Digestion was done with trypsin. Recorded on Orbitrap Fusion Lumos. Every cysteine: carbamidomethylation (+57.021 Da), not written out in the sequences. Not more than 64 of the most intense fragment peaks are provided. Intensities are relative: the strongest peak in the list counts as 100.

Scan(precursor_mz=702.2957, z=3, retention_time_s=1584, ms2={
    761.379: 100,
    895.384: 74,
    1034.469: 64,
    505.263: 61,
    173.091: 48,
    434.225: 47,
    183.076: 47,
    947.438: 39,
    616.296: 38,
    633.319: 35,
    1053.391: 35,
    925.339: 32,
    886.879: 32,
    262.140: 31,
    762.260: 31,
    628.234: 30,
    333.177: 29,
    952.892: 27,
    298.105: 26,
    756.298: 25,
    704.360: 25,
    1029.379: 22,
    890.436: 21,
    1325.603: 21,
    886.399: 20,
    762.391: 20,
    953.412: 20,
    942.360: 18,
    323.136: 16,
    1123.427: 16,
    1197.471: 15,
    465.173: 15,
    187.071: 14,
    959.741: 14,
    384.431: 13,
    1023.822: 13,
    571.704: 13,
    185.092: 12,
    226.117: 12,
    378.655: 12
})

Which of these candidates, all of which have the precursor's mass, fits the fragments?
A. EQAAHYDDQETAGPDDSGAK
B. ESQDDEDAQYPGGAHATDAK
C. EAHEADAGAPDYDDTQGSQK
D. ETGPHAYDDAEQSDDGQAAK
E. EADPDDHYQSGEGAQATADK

E
A count of matched b and y ions gives 0 for A, 3 for B, 1 for C, 0 for D and 13 for E.

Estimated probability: 99%
What each peak is: a2 at 173.091; b2-H2O at 183.076; internal-AD at 187.071; y2 at 262.140; b3-H2O at 298.105; y3 at 333.177; y4 at 434.225; internal-PDDH at 465.173; y5 at 505.263; y6-NH3 at 616.296; internal-PDDHY at 628.234; y6 at 633.319; y7 at 704.360; internal-PDDHYQ at 756.298; y8 at 761.379; b7-H2O at 762.260; y17-NH3++ at 886.879; y9 at 890.436; y17++ at 895.384; b8-H2O at 925.339; y10 at 947.438; y18++ at 952.892; y11 at 1034.469; b9-H2O at 1053.391; y13 at 1325.603